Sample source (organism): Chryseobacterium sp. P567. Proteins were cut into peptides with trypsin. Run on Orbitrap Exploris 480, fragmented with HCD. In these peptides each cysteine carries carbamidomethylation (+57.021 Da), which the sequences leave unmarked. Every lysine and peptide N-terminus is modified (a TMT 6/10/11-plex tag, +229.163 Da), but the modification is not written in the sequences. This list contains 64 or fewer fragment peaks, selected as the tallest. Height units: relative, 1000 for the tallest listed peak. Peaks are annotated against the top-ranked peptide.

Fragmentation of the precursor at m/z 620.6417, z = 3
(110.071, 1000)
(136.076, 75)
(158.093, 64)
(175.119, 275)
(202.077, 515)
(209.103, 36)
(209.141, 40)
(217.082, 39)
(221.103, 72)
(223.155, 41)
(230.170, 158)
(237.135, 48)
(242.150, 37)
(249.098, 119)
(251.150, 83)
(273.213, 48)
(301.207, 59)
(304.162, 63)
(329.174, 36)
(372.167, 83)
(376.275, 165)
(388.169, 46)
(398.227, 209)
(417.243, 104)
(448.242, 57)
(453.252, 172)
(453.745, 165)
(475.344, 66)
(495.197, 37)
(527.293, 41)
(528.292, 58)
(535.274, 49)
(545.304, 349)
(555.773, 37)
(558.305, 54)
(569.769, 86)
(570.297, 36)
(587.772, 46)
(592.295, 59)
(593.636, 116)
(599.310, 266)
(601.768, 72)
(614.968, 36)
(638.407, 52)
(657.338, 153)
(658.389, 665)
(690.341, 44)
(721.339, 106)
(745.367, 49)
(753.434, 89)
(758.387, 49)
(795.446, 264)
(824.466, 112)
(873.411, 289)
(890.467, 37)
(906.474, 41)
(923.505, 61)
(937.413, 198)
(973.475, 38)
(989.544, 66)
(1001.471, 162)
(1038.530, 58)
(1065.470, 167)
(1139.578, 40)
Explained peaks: 110.07 imm H, 658.39 y5, 545.30 y4, 873.41 b7-CH4SO, 175.12 y1, 599.31 p-CH4SO³⁺, 795.45 y6, 398.23 y6²⁺, 937.41 b7, 453.25 y7-H2O²⁺, 1065.47 b8, 453.75 y7-NH3²⁺, 1001.47 b8-CH4SO, 230.17 tag ion, 657.34 b5-CH4SO, 721.34 b5, 417.24 y3, 251.15 int(HL), 601.77 b9²⁺, 158.09 y1-NH3, 304.16 y2, 923.51 y7, 301.21 b1, 592.30 b4, 1038.53 y8, 448.24 b2, 758.39 b6-CH4SO, 535.27 b3, 273.21 a1, 527.29 y4-H2O, 223.16 int(HL-CO), 906.47 y7-NH3, 1139.58 y9, 217.08 int(TD), 242.15 int(LQ), 614.97 p-NH3³⁺, 570.30 y9²⁺
Peptide: AM(ox)SGETDQHLQLER 0.99
Formula: C73[13C]4H127N22[15N]O28S
Monoisotopic mass: 1858.9046 Da
Error: -0.7 ppm
Matched intensity: 72%
Bond coverage: 13 of 13
Observed mass: 1858.903 Da